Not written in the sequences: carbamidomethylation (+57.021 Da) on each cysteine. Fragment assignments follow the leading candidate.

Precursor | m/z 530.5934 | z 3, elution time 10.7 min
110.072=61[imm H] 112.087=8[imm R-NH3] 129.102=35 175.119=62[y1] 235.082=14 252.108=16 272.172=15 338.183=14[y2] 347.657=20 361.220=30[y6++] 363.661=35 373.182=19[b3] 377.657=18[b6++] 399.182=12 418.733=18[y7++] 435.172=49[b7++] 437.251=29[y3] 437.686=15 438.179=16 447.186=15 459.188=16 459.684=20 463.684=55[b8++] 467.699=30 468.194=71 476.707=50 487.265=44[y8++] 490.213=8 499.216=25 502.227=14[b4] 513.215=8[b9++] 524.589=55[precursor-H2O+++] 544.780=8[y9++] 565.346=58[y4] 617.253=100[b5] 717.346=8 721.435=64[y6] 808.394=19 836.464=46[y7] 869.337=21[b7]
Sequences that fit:
- RTDEDHDGVKVYR (0.99)
PTMs: none
Molecular formula: C66H104N22O24
Monoisotopic mass: 1588.7594 Da
Mass error: -0.6 ppm
Intensity explained: 64%
Bond coverage: 10 of 12
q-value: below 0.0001
Measured neutral mass: 1588.758 Da

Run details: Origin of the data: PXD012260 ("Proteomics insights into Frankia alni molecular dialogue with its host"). Origin (species): Frankia alni ACN14a. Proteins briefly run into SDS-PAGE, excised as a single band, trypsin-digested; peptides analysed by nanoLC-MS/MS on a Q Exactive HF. Sample conditions: strain: ACN14a. Digest: trypsin.